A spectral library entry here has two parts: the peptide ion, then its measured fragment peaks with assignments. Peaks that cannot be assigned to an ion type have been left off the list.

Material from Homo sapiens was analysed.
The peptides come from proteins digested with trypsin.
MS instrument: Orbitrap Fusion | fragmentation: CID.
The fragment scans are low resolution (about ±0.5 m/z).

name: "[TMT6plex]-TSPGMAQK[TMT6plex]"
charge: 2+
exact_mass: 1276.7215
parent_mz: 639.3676
mass_to_charge: [303.17, 331.19, 376.26, 390.25, 400.30, 418.20, 419.20, 575.48, 630.67, 703.40, 706.38, 763.45, 774.44, 860.44, 861.47, 902.49, 947.60]
abundance: [130, 349, 279, 242, 105, 598, 162, 200, 999, 247, 141, 132, 160, 623, 398, 205, 261]
assignment: ["a1", "b1", "y1", "a2", "b2-H2O", "b2", "b2 isotope", "y3", "p-H2O²⁺", "b5", "y4", "y5", "b6", "y6", "y6 isotope", "b7", "y7"]
Certainty: high, 99%